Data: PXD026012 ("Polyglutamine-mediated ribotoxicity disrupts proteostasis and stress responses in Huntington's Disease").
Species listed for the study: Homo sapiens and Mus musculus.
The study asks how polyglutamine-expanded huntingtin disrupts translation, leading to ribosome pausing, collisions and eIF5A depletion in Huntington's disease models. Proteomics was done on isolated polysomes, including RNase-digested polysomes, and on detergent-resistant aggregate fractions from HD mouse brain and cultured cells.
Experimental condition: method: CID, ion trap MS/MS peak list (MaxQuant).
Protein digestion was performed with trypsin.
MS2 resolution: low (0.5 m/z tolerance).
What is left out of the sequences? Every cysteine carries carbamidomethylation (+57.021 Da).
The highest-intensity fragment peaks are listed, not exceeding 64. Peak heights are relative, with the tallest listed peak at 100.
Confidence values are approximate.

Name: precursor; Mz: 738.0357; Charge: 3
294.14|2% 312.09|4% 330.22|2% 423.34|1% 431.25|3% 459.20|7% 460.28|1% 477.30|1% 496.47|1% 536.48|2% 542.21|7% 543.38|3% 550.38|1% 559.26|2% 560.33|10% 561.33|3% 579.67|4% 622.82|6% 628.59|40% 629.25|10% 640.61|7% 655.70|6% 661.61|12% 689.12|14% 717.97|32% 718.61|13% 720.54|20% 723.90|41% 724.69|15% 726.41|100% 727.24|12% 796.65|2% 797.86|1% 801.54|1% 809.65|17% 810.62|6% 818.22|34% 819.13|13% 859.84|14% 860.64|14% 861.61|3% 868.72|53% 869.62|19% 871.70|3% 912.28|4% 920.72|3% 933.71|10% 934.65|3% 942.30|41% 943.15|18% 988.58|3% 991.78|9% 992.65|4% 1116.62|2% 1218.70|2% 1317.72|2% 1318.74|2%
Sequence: ETVFTK[Carbamyl]SPYQEFTDHLVK (probable, 85%) / another sequence or form (unlikely, 15%)
Modifications: carbamylation on K6 | Formula: C101H150N24O32 | Mass error: +0.2 ppm | Explained intensity: 36% | Backbone bonds with an ion: 8 of 17 | Order not shown by the fragments: E1-T2, K6-S7, E11-K18
Identified fragments: 312.09 = b3-H2O | 459.20 = b4-H2O | 460.28 = b4-H2O 13C | 560.33 = b5-H2O | 561.33 = b5-H2O 13C | 628.59 = y15+++ | 640.61 = y10++ | 661.61 = y16+++ | 689.12 = y11++ | 818.22 = y13++ | 868.72 = y14++ | 942.30 = y15++ | 988.58 = y8 | 991.78 = y16++ | 1116.62 = y9